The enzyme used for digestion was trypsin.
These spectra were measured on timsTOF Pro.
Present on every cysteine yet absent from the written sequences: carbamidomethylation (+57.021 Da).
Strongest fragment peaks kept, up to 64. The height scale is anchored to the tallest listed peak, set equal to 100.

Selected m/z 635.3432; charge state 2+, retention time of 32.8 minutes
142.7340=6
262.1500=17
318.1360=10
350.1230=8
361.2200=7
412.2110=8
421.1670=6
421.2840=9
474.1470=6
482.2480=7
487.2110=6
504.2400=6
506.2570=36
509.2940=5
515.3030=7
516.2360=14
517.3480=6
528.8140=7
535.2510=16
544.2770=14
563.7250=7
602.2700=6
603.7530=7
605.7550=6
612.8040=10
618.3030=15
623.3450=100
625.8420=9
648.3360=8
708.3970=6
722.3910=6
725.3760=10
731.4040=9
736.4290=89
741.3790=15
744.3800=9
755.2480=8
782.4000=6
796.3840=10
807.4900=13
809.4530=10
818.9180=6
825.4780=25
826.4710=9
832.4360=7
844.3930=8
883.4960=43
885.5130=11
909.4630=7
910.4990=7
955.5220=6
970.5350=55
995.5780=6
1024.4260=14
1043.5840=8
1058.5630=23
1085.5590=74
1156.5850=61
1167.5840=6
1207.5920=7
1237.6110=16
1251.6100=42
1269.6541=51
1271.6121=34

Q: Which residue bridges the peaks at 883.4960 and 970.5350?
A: The gap equals 87.0390 and corresponds to serine (S), which has a residue mass of 87.0320.

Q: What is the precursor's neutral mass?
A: Mass (neutral) 1268.672 Da, computed as (m/z − 1.00728) × 2.

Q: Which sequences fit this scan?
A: IADSFIYVVSR, very strong

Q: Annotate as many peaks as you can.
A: 262.1500 is y2, 361.2200 is y3, 421.1670 is int. ADSF, 516.2360 is b5-H2O, 623.3450 is y5, 736.4290 is y6, 883.4960 is y7, 909.4630 is b8, 970.5350 is y8, 1085.5590 is y9, 1156.5850 is y10

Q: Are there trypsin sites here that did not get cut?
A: Missed sites: 0.